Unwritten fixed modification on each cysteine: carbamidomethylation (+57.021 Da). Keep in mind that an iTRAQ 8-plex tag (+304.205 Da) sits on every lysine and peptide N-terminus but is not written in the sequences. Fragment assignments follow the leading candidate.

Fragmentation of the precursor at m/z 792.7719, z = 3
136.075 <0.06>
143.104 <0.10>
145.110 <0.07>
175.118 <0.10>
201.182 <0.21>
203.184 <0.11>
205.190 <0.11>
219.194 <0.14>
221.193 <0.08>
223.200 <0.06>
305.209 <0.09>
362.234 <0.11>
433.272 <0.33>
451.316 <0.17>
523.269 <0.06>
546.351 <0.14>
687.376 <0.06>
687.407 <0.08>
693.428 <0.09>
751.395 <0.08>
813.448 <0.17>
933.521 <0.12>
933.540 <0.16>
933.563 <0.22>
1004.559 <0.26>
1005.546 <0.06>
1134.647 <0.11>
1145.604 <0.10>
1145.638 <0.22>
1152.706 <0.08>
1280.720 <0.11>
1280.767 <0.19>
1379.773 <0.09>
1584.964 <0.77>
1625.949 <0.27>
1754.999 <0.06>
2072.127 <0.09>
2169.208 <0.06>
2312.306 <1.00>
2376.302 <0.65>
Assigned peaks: 175.118 = y(1); 523.269 = y(5); 933.563 = y(9); 1145.638 = y(11); 813.448 = y(15)^2+; 362.234 = b(1); 751.395 = b(4); 1754.999 = b(13); 2376.302 = precursor; 136.075 = Y immonium
Leading candidate: GM[Oxidation]LEPVQRPDVVLVGAGYR
Assignment confidence: highly likely, 90%
Mods: oxidation on M2 | Molecular formula: C98[13C]7H174N29[15N]O30S | Monoisotopic mass: 2375.2938 Da | Precursor mass error: +0.0 ppm | Share of listed intensity explained: 24% | From protein: Heparan sulfate proteoglycan 2 (HSPG2, A0ABI8AJX6) | Location: 642-660

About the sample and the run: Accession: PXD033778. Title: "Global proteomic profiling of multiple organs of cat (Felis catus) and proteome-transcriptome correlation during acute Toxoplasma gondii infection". Source species: Felis catus. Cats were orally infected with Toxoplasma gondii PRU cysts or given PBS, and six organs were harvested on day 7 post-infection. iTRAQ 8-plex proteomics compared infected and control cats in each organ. Peptides were generated by digestion with trypsin. Instrument | TripleTOF 5600.